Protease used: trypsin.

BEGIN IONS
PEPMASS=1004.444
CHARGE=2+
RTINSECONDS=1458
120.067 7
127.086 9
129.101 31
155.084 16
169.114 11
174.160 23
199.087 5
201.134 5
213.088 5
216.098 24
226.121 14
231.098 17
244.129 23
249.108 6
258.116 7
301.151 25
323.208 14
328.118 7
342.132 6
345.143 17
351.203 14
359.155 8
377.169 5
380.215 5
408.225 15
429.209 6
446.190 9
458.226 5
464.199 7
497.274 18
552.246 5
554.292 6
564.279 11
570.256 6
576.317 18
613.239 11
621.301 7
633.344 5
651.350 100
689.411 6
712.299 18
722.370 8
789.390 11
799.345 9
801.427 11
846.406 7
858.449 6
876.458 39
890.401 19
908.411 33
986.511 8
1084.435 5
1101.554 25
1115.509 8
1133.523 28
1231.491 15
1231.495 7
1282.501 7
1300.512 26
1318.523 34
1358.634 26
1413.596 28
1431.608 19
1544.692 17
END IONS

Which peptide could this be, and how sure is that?
NTMEHVSSSEESIISQET
Est. probability: 0.99

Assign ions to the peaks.
1318.523 is b12 | 1413.596 is b13-H2O | 1300.512 is b12-H2O | 216.098 is b2 | 1431.608 is b13 | 1544.692 is b14 | 231.098 is y2-H2O | 345.143 is internal SQE | 1231.491 is b11 | 613.239 is b5 | 799.345 is b7 | 446.190 is y4-H2O | 359.155 is y3-H2O | 464.199 is y4 | 120.067 is y1 | 249.108 is y2 | 458.226 is internal ISQE | 1084.435 is b10-H2O | 377.169 is y3

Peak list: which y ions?
y1, y2, y3 and y4.

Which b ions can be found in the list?
b2, b5, b7, b11, b12, b13 and b14.

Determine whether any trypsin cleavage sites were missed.
None present.

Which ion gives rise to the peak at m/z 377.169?
m/z 377.169 is labelled y3, which refers to the last 3 residues (QET), charge 1+.